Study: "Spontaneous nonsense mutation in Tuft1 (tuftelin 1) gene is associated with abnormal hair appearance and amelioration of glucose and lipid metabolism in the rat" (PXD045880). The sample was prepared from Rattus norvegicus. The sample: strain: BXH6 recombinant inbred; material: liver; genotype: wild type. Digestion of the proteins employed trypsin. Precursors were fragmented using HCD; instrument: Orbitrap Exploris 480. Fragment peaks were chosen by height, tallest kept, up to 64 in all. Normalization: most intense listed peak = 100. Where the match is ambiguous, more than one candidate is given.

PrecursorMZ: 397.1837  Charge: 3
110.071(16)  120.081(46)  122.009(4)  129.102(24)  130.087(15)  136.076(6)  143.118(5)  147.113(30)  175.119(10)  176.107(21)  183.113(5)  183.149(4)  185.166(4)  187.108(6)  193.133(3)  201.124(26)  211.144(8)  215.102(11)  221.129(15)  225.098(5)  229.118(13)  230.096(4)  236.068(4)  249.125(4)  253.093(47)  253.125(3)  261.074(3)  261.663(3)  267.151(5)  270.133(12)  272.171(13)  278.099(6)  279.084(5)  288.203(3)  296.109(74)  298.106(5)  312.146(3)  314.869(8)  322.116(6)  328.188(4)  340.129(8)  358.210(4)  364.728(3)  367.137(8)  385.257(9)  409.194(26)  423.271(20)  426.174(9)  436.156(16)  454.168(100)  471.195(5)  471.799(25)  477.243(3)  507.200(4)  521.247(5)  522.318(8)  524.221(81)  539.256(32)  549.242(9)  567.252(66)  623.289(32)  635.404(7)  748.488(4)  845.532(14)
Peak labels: 147.113 y1 +K | 296.109 y2 +C[+45.9877] | 409.194 y3 +I | 524.221 y4 +D | 623.289 y5 +V | 312.146 y5++ | 253.093 b2 +DH | 340.129 b3 +S | 454.168 b5 +GG | 567.252 b6 +I | 129.102 y1-H2O | 130.087 y1-NH3 | 278.099 y2-H2O | 279.084 y2-NH3 | 507.200 y4-NH3 | 322.116 b3-H2O | 436.156 b5-H2O | 549.242 b6-H2O | 225.098 a2 | 426.174 a5 | 539.256 a6 | 187.108 internal-VD-CO | 201.124 internal-DI-CO | 215.102 internal-VD | 229.118 internal-DI | 328.188 internal-IVD | 110.071 Imm-H
Match: DHSGGIVDIC[+45.9877]K
Assignment confidence: 0.99
Molecular formula: C48H80N14O17S2
Calculated monoisotopic mass: 1188.5267 Da
Precursor error: +2.1 ppm
Backbone bonds with an ion: 8 of 10
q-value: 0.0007
Protein match: Endoribonuclease LACTB2 (Lactb2, Q561R9)
Protein positions: 81-91
Neutral mass: 1188.529 Da
Order not fixed by the main ion series: D1-H2